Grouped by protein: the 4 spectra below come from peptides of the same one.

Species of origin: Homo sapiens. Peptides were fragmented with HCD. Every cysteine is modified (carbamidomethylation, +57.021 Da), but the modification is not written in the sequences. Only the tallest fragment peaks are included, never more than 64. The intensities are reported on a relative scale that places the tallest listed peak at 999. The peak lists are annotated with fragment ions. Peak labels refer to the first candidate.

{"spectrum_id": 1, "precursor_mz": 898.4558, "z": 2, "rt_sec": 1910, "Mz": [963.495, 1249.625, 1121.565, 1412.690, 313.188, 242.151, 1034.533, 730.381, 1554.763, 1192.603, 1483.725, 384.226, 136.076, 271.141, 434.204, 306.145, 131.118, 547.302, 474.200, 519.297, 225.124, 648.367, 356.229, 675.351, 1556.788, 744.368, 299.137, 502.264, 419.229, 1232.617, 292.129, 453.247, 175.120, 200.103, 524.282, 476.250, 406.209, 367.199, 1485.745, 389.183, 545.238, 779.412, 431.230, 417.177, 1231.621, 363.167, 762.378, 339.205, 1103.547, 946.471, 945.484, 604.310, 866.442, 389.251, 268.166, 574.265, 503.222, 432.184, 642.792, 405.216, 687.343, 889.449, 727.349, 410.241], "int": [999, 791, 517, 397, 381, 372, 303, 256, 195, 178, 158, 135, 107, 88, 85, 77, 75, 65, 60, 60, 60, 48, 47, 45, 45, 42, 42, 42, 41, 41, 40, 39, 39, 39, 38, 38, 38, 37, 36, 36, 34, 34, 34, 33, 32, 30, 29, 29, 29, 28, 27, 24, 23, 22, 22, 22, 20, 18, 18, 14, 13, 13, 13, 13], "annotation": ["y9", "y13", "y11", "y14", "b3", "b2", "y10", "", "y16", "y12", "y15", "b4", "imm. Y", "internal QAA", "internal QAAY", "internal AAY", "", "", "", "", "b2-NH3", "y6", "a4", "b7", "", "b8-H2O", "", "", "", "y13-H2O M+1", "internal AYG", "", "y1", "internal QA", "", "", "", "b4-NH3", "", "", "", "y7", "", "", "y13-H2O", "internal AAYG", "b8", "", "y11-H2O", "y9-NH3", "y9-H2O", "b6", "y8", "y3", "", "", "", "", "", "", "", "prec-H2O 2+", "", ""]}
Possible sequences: {"LQAAYGASAPSMTSATLR": "near certain, 99%"}

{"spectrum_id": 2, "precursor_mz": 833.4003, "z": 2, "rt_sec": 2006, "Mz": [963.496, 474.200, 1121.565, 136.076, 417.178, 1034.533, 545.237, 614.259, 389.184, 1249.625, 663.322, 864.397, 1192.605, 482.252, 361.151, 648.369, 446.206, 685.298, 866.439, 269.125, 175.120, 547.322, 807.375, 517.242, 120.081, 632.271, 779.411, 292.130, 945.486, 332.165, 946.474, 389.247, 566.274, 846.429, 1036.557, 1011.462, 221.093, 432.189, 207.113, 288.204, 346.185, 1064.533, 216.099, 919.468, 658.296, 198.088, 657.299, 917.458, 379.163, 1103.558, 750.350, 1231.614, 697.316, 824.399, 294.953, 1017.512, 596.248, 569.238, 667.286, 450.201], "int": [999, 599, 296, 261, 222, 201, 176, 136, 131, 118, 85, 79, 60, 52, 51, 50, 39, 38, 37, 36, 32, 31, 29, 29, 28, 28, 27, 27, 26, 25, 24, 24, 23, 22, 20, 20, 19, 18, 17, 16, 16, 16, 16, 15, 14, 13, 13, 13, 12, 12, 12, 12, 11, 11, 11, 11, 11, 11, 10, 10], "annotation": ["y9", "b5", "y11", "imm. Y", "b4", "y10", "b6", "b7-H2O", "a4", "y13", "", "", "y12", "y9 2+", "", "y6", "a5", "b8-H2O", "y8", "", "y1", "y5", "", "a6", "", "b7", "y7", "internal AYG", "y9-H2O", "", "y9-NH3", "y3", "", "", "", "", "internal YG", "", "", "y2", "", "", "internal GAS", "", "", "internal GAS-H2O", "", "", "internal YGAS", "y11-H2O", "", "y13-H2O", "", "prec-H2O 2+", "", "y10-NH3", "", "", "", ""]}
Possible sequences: {"(pyro)-QAAYGASAPSMTSATLR": "near certain, 99%"}

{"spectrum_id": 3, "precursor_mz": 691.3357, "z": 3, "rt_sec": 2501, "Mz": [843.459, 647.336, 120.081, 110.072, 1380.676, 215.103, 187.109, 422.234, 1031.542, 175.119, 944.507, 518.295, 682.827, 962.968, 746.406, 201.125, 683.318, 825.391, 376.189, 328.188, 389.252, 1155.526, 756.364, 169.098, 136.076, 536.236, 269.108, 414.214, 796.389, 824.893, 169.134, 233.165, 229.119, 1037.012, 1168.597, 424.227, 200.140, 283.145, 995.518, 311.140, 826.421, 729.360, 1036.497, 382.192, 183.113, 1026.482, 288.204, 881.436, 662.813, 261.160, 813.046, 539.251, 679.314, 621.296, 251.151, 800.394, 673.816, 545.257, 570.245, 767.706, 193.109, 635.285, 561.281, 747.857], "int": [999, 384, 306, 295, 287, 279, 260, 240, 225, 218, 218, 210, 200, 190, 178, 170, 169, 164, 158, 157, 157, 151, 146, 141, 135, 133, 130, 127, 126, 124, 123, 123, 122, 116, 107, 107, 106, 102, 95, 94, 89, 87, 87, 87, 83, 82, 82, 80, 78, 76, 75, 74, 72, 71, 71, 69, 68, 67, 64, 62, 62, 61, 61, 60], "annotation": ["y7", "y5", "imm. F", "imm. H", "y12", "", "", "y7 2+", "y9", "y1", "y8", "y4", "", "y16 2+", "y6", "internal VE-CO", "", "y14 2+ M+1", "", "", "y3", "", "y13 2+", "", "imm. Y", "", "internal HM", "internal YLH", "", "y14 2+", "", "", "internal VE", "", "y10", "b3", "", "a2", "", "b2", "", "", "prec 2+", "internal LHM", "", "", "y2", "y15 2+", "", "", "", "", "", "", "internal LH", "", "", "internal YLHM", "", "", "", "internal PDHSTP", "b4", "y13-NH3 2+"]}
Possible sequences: {"FYLHMPDHSTPVEETLR": "near certain, 99%"}

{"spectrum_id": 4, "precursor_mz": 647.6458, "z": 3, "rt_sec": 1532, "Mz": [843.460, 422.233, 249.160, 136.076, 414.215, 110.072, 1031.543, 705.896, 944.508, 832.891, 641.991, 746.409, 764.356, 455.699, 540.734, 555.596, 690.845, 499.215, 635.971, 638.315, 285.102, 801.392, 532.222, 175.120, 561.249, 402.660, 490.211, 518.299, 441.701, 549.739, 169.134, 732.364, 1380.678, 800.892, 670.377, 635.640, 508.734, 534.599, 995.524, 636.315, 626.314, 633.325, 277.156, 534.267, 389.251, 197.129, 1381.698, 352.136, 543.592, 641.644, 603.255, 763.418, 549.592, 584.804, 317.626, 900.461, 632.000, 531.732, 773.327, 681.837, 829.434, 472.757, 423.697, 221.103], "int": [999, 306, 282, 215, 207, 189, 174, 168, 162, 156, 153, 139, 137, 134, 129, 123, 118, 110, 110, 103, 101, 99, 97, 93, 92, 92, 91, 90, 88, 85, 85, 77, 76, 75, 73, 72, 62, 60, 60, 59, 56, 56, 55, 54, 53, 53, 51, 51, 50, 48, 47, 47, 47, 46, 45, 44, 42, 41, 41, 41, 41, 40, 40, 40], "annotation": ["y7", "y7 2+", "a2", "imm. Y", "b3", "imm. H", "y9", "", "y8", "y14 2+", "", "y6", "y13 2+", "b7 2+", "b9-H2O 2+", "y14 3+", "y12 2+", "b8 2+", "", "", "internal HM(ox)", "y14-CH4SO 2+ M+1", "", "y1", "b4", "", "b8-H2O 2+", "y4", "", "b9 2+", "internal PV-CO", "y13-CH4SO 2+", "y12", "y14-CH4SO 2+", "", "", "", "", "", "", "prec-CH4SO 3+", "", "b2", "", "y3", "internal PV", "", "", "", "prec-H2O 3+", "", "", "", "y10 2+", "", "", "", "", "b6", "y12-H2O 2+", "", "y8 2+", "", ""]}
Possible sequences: {"YLHM(ox)PDHSTPVEETLR": "near certain, 99%"}

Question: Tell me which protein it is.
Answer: Aldo-keto reductase family 7 member A3 (AKR7A3, O95154).

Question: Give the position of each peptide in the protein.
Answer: FYLHMPDHSTPVEETLR (110-126), YLHMPDHSTPVEETLR (111-126), LQAAYGASAPSMTSATLR (252-269), QAAYGASAPSMTSATLR (253-269).

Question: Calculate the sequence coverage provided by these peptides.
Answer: The covered part amounts to 35 of 331 residues (11%).